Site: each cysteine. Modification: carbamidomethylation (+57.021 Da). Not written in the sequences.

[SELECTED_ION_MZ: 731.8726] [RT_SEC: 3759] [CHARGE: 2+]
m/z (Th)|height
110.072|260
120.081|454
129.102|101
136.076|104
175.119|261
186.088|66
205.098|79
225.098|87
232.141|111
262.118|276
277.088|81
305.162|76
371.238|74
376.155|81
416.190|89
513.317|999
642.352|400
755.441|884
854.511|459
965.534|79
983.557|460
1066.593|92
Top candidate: FGGAM[+15.9949]EVLEPALGR
Posterior probability: 0.85
Alternative assignments: FGGAM[+15.9949]EVLEPGIAR (confidence 0.10)
PTMs: oxidation on M5
Mass error: +1.4 ppm
Order taken from the database: F1-G2, A4-M5, P10-L12
Assigned peaks (best match): 120.081 = immonium F, 175.119 = y1, 186.088 = internal GGA, 205.098 = b2, 232.141 = y2, 262.118 = b3, 277.088 = internal M[+15.9949]E, 376.155 = internal M[+15.9949]EV, 416.190 = b5-CH4SO, 513.317 = y5, 642.352 = y6, 755.441 = y7, 854.511 = y8, 965.534 = y9-H2O, 983.557 = y9, 1066.593 = y10-CH4SO

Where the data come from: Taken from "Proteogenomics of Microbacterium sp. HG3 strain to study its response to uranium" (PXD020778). This one is from Microbacterium sp. Recorded for this sample: strain: HG3. The protease here was trypsin. The mass spectrometer was Q Exactive HF.